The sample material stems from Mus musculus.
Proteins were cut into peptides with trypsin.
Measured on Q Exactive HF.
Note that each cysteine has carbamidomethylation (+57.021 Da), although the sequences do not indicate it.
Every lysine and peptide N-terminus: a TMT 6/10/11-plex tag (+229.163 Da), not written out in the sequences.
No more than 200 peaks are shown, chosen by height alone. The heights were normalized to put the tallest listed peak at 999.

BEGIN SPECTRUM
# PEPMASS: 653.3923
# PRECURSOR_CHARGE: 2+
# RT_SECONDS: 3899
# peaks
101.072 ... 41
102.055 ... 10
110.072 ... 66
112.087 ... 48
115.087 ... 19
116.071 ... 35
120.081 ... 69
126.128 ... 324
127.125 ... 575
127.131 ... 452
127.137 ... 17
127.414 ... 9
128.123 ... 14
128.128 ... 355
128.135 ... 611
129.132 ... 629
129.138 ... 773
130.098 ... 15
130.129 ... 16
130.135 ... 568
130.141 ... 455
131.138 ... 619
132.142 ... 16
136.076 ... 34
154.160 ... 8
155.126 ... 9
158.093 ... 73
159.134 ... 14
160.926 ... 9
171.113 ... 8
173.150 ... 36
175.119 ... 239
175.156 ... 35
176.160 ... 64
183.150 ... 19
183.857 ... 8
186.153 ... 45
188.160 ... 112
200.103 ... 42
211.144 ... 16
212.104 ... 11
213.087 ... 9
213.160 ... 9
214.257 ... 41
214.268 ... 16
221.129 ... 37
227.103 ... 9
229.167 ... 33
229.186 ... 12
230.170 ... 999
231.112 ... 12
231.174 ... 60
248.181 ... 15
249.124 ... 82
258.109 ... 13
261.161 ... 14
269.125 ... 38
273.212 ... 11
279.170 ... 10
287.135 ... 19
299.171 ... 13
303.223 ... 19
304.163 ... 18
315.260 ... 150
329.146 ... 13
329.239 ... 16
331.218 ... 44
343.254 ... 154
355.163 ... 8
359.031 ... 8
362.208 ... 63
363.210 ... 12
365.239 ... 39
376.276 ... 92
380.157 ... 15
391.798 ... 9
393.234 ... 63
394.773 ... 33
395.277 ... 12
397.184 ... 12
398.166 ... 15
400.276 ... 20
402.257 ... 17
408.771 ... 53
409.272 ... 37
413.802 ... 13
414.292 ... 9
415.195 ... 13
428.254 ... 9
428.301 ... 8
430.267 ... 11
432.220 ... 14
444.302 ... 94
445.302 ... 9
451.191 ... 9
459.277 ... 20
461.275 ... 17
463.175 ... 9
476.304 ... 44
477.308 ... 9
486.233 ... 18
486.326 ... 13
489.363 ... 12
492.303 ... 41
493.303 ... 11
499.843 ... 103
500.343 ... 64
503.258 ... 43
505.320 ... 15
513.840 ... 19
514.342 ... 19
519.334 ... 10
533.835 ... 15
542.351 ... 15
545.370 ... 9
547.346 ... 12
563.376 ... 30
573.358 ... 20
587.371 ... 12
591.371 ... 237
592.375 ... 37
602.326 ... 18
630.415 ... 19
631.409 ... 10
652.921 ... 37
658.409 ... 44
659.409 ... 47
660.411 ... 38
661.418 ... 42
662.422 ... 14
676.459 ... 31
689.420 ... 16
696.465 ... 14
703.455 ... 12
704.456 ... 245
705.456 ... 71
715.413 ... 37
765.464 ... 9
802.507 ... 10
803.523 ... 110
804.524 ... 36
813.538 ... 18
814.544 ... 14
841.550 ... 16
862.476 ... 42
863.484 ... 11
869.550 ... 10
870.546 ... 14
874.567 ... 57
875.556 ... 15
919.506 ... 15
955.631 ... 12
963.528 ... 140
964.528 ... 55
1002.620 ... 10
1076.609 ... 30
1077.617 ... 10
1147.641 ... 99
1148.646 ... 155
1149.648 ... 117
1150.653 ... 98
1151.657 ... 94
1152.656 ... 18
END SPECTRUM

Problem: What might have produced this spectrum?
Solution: ITFLVAQER (very strong, 99%)

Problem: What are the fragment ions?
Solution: 230.17 [whole tag], 129.14 [reporter], 129.13 [reporter], 131.14 [reporter], 128.14 [reporter], 127.13 [reporter], 130.14 [reporter], 130.14 [reporter], 127.13 [reporter], 128.13 [reporter], 126.13 [reporter], 704.46 [b4+], 175.12 [y1+], 591.37 [b3+], 343.25 [b1+], 315.26 [a1+], 963.53 [y8+], 803.52 [b5+], 444.30 [b2+], 158.09 [y1-NH3+], 705.46 [b4+ M+1], 120.08 [F immonium], 362.21 [int. TFL], 231.17 [whole tag M+1], 874.57 [b6+], 964.53 [y8+ M+1], 112.09 [R-NH3 immonium], 503.26 [y4+], 862.48 [y7+], 101.07 [Q immonium], 715.41 [y6+], 592.38 [b3+ M+1], 804.52 [b5+ M+1], 676.46 [a4+], 563.38 [a3+], 573.36 [b3-H2O+], 287.14 [y2-NH3+], 602.33 [y5+], 304.16 [y2+], 486.23 [y4-NH3+], 127.14 [reporter], 461.28 [int. TFLV], 132.14 [reporter M+1], 130.13 [reporter], 432.22 [y3+], 128.12 [reporter], 415.20 [y3-NH3+], 329.15 [int. AQE], 299.17 [int. VAQ], 363.21 [int. TFL M+1], 863.48 [y7+ M+1], 1002.62 [b7+], 102.06 [E immonium], 445.30 [b2+ M+1]

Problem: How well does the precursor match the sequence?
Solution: Taking 653.3900 as the calculated m/z, the error equals +3.5 ppm.

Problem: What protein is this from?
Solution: Acetyl-CoA carboxylase 2 (Acacb, E9Q4Z2), residues 1451 to 1459.